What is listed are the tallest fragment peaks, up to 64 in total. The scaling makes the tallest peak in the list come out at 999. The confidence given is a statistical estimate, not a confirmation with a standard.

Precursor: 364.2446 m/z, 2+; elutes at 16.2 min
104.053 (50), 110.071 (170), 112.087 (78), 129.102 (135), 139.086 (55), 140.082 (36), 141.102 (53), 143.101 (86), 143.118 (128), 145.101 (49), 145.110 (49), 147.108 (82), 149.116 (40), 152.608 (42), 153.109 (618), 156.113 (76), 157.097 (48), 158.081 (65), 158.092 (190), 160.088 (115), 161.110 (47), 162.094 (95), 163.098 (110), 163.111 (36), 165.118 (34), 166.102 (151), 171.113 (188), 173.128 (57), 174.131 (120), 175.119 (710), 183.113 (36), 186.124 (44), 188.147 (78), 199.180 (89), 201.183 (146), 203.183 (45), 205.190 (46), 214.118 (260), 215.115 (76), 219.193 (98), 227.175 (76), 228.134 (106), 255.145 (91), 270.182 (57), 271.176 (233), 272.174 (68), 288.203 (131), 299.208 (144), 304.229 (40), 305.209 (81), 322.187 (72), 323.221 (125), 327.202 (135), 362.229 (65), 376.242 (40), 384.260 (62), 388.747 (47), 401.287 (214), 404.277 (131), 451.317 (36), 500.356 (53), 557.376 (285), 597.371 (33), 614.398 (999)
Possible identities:
#1 AVVGLLR (95%)
Modified residues: none | Elemental formula: C33H62N10O8 | Theoretical neutral mass: 726.4752 Da | Error: -0.8 ppm | Precursor neutral mass: 726.475 Da
Peak annotations:
104.053 50 ?
110.071 170 ?
112.087 78 imm. R-17
129.102 135 ?
139.086 55 ?
140.082 36 ?
141.102 53 ?
143.101 86 ?
143.118 128 a2
145.101 49 ?
145.110 49 ?
147.108 82 ?
149.116 40 ?
152.608 42 ?
153.109 618 ?
156.113 76 ?
157.097 48 ?
158.081 65 ?
158.092 190 y1-17
160.088 115 ?
161.110 47 ?
162.094 95 ?
163.098 110 ?
163.111 36 ?
165.118 34 ?
166.102 151 ?
171.113 188 b2
173.128 57 ?
174.131 120 ?
175.119 710 y1
183.113 36 ?
186.124 44 ?
188.147 78 ?
199.180 89 ?
201.183 146 ?
203.183 45 ?
205.190 46 ?
214.118 260 ?
215.115 76 ?
219.193 98 ?
227.175 76 ?
228.134 106 ?
255.145 91 ?
270.182 57 b3
271.176 233 y2-17
272.174 68 ?
288.203 131 y2
299.208 144 a4
304.229 40 ?
305.209 81 ?
322.187 72 ?
323.221 125 ?
327.202 135 b4
362.229 65 ?
376.242 40 ?
384.260 62 y3-17
388.747 47 ?
401.287 214 y3
404.277 131 ?
451.317 36 ?
500.356 53 ?
557.376 285 y5
597.371 33 ?
614.398 999 ?

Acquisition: Proteins were subjected to digestion with trypsin. The mass spectrometer used for acquisition was Q Exactive.